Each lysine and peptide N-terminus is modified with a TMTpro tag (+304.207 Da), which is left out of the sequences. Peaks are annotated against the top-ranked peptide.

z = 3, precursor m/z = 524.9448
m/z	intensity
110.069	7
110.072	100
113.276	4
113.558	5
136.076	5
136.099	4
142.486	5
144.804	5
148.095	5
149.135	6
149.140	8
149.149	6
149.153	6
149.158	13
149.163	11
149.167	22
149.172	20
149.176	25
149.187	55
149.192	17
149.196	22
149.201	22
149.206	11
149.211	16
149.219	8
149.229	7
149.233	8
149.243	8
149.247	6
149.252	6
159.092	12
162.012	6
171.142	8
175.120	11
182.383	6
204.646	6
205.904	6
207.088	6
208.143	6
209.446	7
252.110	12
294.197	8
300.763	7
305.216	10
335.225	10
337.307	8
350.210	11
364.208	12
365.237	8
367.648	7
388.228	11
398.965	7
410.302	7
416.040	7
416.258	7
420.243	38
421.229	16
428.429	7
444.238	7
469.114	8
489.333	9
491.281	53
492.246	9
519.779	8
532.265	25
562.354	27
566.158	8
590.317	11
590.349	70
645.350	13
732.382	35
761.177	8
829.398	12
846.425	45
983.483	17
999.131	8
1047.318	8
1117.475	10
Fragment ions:
mz,ion
175.120,y1
532.265,y4
645.350,y5
732.382,y6
846.425,y7
983.483,y8
492.246,y8++
420.243,b1
491.281,b2
590.349,b3
364.208,b4++
421.229,b5++
829.398,y7-NH3
562.354,a3
252.110,int(HN)
110.072,immonium H
159.092,immonium W
305.216,whole tag
Proposed peptide: DAVHNSLWGNR, probability 99%
PTMs: only the fixed ones; Molecular formula: C62[13C]7H106N20[15N]2O20; Calculated monoisotopic mass: 1571.8129 Da; Error: -0.2 ppm; Explained intensity: 47%; Source protein: Leucine-rich repeat-containing protein 7 (Lrrc7, Q80TE7); Observed mass: 1571.813 Da; Order taken from the database: W8-N10

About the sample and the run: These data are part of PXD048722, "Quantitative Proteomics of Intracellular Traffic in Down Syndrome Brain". Species sampled: Mus musculus. The study asks whether chronic fluoxetine treatment in young adulthood changes the synaptic proteome of the cerebral cortex in the Ts65Dn Down syndrome mouse model compared with euploid littermates. Male trisomic and euploid mice received fluoxetine or water from 28 to 88 days of age (4 per group), and synaptic fractions were compared by multiplexed quantitative proteomics. Experimental condition: strain: Ts65Dn x B6C3F1 offspring; material: cerebral cortex synaptic fraction; extract: Triton-insoluble synaptic fraction. Cleaved with trypsin. Spectra from Orbitrap Fusion.